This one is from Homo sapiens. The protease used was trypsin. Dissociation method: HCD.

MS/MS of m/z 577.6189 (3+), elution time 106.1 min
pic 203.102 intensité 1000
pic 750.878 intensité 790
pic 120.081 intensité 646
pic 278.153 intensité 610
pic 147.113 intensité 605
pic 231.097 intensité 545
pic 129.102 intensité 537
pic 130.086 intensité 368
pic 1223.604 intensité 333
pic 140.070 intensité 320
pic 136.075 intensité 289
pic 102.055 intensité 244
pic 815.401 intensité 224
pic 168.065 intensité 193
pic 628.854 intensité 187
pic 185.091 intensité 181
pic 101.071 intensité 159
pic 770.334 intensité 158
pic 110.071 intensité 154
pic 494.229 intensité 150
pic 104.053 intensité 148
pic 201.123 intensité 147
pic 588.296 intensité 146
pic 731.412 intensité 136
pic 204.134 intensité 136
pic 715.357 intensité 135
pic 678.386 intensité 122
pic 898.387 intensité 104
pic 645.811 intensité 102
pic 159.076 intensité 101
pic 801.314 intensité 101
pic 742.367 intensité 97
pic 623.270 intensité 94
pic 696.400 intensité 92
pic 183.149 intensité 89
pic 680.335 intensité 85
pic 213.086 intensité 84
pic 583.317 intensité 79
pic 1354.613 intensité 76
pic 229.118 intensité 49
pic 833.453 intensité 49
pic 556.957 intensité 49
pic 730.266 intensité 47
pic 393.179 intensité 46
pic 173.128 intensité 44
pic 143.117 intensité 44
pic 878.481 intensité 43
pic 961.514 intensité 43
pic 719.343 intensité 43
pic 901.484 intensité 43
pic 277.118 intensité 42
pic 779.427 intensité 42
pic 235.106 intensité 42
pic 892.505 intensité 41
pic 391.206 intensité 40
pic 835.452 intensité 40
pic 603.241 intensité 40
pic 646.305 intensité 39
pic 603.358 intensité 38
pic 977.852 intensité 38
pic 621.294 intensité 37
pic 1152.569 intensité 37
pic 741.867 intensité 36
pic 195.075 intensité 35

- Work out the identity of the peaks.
  immonium Q 101.07, immonium E 102.06, immonium M 104.05, immonium F 120.08, y1-H2O 129.10, y1-NH3 130.09, immonium Y 136.08, y1 147.11, a2 203.10, b2-H2O 213.09, b2 231.10, internal AY 235.11, internal FE 277.12, y2 278.15, internal AYR 391.21, y3 393.18, y4 494.23, b5 621.29, y5 623.27, y11++ 715.36, y12-H2O++ 741.87, y12-NH3++ 742.37, y12++ 750.88, y6 770.33, y13++ 815.40, b7 833.45, y7 898.39, b8 961.51

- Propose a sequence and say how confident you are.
  TEAYRLVQFETN[Deamidated]MK 99%

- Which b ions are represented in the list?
  b2, b5, b7 and b8.

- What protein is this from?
  Mitochondrial amidoxime reducing component 2 (MTARC2, Q969Z3), residues 174 to 187.

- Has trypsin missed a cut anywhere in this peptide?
  n = 1; after R5.

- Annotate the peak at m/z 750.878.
  The peak at m/z 750.878 is y12++: the last 12 residues (AYRLVQFETNMK), charge 2+.